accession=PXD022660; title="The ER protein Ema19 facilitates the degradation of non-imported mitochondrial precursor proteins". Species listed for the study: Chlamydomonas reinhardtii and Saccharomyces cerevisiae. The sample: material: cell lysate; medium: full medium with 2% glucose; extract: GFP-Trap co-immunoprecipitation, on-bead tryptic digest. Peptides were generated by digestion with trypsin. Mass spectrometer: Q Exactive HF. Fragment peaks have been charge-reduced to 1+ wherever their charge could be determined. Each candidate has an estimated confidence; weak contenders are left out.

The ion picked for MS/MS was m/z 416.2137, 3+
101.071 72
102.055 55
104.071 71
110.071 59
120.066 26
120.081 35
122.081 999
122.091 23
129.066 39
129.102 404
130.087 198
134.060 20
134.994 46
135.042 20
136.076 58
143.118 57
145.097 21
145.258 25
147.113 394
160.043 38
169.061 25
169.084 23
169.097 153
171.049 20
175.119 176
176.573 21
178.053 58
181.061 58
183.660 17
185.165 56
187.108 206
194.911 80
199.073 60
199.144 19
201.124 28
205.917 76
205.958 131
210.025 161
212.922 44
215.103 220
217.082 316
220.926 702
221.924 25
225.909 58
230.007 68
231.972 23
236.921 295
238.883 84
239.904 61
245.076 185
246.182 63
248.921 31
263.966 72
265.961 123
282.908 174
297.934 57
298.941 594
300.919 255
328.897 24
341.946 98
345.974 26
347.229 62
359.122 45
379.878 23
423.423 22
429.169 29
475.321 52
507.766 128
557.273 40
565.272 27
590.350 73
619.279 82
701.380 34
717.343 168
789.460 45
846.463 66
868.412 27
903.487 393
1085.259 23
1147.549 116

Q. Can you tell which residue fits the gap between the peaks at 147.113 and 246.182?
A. Delta = 99.069; match: valine (V) (residue mass 99.068).

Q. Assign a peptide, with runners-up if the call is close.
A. VDEGGAQDKTVK
Probability: 99%

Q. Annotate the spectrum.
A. 129.10 = y(1)-H2O, 147.11 = y(1), 903.49 = y(9), 215.10 = b(2), 187.11 = a(2), 130.09 = y(1)-NH3, 507.77 = y(10)-H2O(2+), 1147.55 = y(11), 590.35 = y(5), 101.07 = imm(Q), 846.46 = y(8), 246.18 = y(2), 347.23 = y(3), 102.06 = imm(E), 475.32 = y(4), 359.12 = DEGG internal, 789.46 = y(7), 701.38 = y(6)-NH3, 565.27 = y(11)-H2O(2+)

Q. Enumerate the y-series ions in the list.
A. y1, y2, y3, y4, y5, y7, y8, y9 and y11.

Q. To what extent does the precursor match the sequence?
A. A theoretical m/z of 416.2140 puts the error at -0.7 ppm.

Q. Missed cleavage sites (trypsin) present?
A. No cut occurred after K9, so the count is 1.